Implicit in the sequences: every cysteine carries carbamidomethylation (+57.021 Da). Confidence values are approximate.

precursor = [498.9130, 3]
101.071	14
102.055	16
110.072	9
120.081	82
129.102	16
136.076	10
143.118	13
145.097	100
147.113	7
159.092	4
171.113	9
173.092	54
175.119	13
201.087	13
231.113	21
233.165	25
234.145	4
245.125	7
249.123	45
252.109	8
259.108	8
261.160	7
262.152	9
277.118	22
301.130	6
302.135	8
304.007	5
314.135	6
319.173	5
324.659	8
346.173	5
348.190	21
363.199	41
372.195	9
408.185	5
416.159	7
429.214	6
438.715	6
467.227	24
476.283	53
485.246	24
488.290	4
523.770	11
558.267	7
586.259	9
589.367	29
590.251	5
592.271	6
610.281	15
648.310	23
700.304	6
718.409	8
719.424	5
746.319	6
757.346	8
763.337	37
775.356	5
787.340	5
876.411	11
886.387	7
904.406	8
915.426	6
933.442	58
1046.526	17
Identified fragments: 102.055 -> imm(E); 110.072 -> imm(H); 120.081 -> imm(F); 129.102 -> y1-H2O; 136.076 -> imm(Y); 143.118 -> internal-LG-CO; 145.097 -> a2; 147.113 -> y1; 171.113 -> internal-LG; 173.092 -> b2; 201.087 -> internal-AE; 233.165 -> internal-FL-CO; 234.145 -> y2; 249.123 -> internal-EF-CO; 252.109 -> internal-HN; 259.108 -> internal-EF-H2O; 261.160 -> internal-FL; 277.118 -> internal-EF; 301.130 -> internal-YH; 302.135 -> b3; 324.659 -> y5^2; 348.190 -> y3; 416.159 -> internal-DYH; 438.715 -> y7^2; 467.227 -> y8^2; 485.246 -> y4; 523.770 -> y9^2; 648.310 -> y5; 763.337 -> y6; 915.426 -> y8-H2O; 933.442 -> y8; 1046.526 -> y9
Call: TAEFLGLDYHNSK
Match confidence: firm
Also possible: n/a
Mods: none
Molecular formula: C67H99N17O22
Precursor error: +1.4 ppm
Protein's organism: Helicobacter cinaedi
Order not fixed by the main ion series: T1-A2
Probably mixed in: EGKPSEFEILTSR (3+), giving 175.119 -> y1; 262.152 -> y2; 363.199 -> y3; 476.283 -> y4; 589.367 -> y5; 718.409 -> y6; 904.406 -> b8

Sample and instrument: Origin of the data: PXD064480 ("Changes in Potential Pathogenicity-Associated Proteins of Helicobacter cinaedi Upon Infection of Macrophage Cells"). This sample is of Helicobacter cinaedi CCUG 18818 = ATCC BAA-847 origin. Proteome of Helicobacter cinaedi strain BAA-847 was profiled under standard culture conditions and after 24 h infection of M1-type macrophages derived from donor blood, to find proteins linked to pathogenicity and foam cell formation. Experimental condition: strain: ATCC BAA-847. Digested with trypsin. Instrument of acquisition: Q Exactive HF.